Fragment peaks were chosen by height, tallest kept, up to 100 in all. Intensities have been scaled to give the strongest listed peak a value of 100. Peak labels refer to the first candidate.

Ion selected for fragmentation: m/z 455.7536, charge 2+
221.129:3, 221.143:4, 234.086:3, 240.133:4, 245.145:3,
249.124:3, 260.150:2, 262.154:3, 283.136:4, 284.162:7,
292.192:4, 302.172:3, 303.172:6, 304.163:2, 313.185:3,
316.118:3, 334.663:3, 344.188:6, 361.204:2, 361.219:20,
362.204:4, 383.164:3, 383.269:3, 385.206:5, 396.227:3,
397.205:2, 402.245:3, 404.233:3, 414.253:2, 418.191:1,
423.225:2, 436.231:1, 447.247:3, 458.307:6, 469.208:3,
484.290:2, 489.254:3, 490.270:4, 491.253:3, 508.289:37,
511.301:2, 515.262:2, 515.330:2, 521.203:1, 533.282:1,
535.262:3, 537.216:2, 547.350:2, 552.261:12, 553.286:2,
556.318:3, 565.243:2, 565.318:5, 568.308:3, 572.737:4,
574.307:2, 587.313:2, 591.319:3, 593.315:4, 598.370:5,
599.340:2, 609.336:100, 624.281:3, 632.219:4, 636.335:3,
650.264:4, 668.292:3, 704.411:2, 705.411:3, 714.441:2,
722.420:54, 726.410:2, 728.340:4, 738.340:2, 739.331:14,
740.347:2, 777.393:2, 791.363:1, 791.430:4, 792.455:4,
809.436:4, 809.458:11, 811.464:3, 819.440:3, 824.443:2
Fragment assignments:
- 609.336: y5
- 722.420: y6
- 508.289: y4
- 361.219: y3
- 809.458: y7
- 284.162: b3-H2O
- 344.188: y3-NH3
- 385.206: b4-H2O
- 490.270: y4-H2O
- 447.247: p-NH3++
- 221.129: TF-CO internal
- 262.154: y2
- 591.319: y5-H2O
- 396.227: y7-H2O++
- 249.124: TF internal
- 302.172: b3
- 704.411: y6-H2O
Peptide matches:
  TSITFVSR (99%)
Elemental formula: C40H67N11O13; Explained intensity: 56%; Backbone bonds with an ion: 6 of 7; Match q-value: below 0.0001; Protein: Urease subunit alpha 2 (ureC2, Q57CE8); Location: 493-500

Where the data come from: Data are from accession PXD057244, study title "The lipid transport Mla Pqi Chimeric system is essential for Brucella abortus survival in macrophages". The biological material was derived from Brucella abortus. Recorded for this sample: material: cell lysate; extract: Strep-tag affinity pull-down of MpcA (MagStrep XT beads). Proteins were cut into peptides with trypsin. Spectra were acquired on timsTOF Pro.